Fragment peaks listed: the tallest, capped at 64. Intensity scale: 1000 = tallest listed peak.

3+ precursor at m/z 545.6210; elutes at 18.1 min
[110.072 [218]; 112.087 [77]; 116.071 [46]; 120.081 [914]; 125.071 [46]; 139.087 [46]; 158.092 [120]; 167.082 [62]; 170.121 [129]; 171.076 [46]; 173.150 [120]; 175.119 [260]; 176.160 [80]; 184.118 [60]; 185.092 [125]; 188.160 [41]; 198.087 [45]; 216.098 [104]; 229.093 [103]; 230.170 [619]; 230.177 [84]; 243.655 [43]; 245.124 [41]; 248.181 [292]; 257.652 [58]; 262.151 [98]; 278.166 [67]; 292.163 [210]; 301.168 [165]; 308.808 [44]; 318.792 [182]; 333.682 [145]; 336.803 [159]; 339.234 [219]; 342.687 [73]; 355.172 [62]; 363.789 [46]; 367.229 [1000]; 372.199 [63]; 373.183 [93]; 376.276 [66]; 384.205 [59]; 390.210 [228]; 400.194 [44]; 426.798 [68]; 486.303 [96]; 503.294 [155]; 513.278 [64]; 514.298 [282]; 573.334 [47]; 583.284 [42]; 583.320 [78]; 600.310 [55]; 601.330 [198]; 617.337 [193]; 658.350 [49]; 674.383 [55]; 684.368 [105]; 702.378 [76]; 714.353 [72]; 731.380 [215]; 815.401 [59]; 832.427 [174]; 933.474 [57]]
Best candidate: [+229.1629]-HFSTTTNNIQSR (99%)
PTMs: a TMT 6/10/11-plex tag on the N-terminus
Monoisotopic mass: 1633.8375 Da
Precursor mass error: +2.2 ppm
Backbone bonds with an ion: 11 of 11
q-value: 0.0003
Organism: Homo sapiens
Precursor neutral mass: 1633.841 Da
Fragment matches:
- 110.072: imm. H
- 112.087: imm. R-17
- 120.081: imm. F
- 158.092: y1-17
- 175.119: y1
- 184.118: b1^2+
- 198.087: internal-TN-18
- 216.098: internal-TN
- 229.093: internal-NN
- 230.170: whole tag
- 245.124: y2-17
- 257.652: b2^2+
- 262.151: y2
- 292.163: b3-18^2+
- 301.168: b3^2+
- 339.234: a1
- 342.687: b4-18^2+
- 367.229: b1
- 372.199: y3-18
- 373.183: y3-17
- 390.210: y3
- 486.303: a2
- 503.294: y4
- 514.298: b2
- 573.334: a3
- 583.320: b3-18
- 600.310: y5-17
- 601.330: b3
- 617.337: y5
- 674.383: a4
- 684.368: b4-18
- 702.378: b4
- 714.353: y6-17
- 731.380: y6
- 815.401: y7-17
- 832.427: y7
- 933.474: y8

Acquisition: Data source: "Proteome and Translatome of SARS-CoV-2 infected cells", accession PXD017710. Organism(s): Homo sapiens. Conditions of this sample: run type: fraction series; material: cells; fraction: 8. The digest was prepared with trypsin. The measurements used Q Exactive HF as the mass spectrometer and HCD for fragmentation.